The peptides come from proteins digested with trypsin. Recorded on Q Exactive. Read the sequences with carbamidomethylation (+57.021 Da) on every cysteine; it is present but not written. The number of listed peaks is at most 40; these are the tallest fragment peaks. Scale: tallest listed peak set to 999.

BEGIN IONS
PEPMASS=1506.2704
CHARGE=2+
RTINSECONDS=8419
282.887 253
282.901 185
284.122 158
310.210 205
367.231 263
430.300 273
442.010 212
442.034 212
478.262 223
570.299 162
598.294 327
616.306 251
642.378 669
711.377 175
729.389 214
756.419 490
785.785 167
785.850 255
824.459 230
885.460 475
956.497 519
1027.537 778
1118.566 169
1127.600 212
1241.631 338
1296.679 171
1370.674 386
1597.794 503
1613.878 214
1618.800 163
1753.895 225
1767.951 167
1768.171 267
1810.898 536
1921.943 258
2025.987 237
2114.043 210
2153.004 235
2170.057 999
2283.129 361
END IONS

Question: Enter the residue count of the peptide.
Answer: Residue count: 30.

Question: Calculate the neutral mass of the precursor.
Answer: The expression (m/z − 1.00728) × 2 evaluates to 3010.526 Da.

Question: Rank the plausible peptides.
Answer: {"SFQGPVLIGSSQGGVNIEDVAAENPDAIVK": "99%"}

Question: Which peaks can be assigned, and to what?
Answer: {"284.122": "int(PDA)", "310.210": "int(PVL)", "367.231": "int(GPVL)", "430.300": "y4", "598.294": "b6-18", "616.306": "b6", "642.378": "y6", "711.377": "b7-18", "729.389": "b7", "756.419": "y7", "824.459": "b8-18", "885.460": "y8", "956.497": "y9", "1027.537": "y10", "1241.631": "y12", "1296.679": "y26^2", "1370.674": "y13", "1597.794": "y15", "1753.895": "y17", "1810.898": "y18", "1921.943": "y19-17", "2025.987": "y20", "2153.004": "y22-17", "2170.057": "y22", "2283.129": "y23"}

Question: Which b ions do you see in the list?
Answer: b6 and b7.